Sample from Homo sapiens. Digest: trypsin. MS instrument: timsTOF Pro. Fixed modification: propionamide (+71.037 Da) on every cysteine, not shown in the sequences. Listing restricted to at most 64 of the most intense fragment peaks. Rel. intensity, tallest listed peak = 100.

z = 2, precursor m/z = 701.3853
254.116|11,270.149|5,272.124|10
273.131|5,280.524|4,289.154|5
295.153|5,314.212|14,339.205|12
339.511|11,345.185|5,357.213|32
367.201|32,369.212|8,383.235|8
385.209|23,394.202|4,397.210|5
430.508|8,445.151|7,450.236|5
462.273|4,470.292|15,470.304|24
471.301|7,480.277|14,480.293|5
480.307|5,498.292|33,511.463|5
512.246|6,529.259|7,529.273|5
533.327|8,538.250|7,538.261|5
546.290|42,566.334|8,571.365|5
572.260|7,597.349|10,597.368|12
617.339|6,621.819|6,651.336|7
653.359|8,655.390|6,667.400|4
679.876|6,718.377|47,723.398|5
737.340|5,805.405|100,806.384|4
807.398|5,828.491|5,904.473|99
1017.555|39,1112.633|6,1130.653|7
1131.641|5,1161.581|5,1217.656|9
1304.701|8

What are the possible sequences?
PSSLLVSTAPHHR, 99%

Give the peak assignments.
546.29 y4+; 718.38 y6+; 805.41 y7+; 904.47 y8+; 1017.56 y9+; 1130.65 y10+; 1217.66 y11+; 1304.70 y12+; 272.12 b3+; 385.21 b4+; 498.29 b5+; 597.37 b6+; 295.15 y2-NH3+; 529.26 y4-NH3+; 394.20 y7-H2O++; 1112.63 y10-H2O+; 254.12 b3-H2O+; 367.20 b4-H2O+; 480.28 b5-H2O+; 357.21 a4+

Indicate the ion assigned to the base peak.
m/z 805.405: y7+, the last 7 residues (STAPHHR), charge 1+.

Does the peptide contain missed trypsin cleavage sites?
No missed cleavages.

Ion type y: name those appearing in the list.
y4, y6, y7, y8, y9, y10, y11 and y12.

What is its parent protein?
Myotubularin-related protein 5 (SBF1, O95248), residues 1695 to 1707.